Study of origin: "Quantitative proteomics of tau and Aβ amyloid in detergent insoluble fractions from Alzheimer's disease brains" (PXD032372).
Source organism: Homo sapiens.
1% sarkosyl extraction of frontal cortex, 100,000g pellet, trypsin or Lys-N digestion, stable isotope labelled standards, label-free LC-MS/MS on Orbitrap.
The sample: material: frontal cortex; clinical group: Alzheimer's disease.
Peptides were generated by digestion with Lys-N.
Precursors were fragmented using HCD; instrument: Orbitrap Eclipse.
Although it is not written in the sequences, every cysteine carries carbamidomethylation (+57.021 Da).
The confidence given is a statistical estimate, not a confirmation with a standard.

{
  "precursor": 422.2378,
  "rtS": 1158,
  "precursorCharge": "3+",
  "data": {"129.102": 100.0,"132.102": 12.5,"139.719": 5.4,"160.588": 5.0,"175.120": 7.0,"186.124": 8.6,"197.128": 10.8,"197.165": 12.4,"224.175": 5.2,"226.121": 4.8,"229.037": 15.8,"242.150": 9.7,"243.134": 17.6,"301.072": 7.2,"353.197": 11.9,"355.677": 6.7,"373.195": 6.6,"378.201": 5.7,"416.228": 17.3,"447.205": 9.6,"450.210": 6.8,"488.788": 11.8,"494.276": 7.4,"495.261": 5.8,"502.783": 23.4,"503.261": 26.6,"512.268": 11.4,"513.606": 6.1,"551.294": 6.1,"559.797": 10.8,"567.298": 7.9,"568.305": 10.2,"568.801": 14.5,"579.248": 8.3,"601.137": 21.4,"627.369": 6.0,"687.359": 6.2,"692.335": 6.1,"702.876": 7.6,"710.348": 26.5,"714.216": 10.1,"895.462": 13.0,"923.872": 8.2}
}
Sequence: KLQGKPQSHEL
Match probability: 99%
Formula: C55H93N17O17; Precursor error: -1.6 ppm; Backbone bonds with an ion: 6 of 10; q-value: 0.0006; Protein match: NudC domain-containing protein 3 (NUDCD3, Q8IVD9); Protein positions: 315-325; Protein's organism: Homo sapiens
Annotated peaks: y1 = 132.102, b2-H2O = 224.175, y2-H2O = 243.134, y6 2+ = 355.677, precursor-H2O 3+ = 416.228, int PQSH = 450.210, b9-NH3 2+ = 494.276, b9 2+ = 502.783, y9-H2O 2+ = 503.261, y9 2+ = 512.268, y10-H2O 2+ = 559.797, b10 2+ = 567.298, y10 2+ = 568.801, int PQSHE = 579.248, y6-H2O = 692.335, y6 = 710.348, y8 = 895.462